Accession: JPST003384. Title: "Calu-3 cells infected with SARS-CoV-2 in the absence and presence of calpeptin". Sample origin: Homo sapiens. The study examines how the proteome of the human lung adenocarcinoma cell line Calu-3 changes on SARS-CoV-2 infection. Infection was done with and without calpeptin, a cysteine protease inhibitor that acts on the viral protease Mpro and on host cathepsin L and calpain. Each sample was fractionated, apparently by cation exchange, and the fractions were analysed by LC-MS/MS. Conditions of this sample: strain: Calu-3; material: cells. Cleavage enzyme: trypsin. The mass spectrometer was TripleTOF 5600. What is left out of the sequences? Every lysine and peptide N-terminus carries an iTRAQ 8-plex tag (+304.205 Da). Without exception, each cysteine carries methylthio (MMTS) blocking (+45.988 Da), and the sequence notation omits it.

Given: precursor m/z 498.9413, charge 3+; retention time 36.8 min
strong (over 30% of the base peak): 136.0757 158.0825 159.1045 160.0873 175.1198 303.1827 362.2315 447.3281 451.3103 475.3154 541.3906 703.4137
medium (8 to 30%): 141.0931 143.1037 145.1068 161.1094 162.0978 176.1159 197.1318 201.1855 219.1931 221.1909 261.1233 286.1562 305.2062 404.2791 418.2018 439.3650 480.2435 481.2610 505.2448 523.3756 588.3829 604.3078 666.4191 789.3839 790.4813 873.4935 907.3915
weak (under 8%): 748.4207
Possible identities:
#1 GIIDSTVSDQR (prob. 0.99)
Modifications: only the fixed ones | Share of listed intensity explained: 40% | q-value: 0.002 | Protein match: Plasma membrane calcium-transporting ATPase 1 (ATP2B1, P20020) | Location: 779-789 | Measured neutral mass: 1493.802 Da | Residues the ladder does not order: I3-T6
Labelled peaks:
* 175.12 = y1
* 286.16 = y2-NH3
* 303.18 = y2
* 362.23 = b1
* 418.20 = y3
* 447.33 = a2
* 475.32 = b2
* 505.24 = y4
* 604.31 = y5
* 873.49 = b6-H2O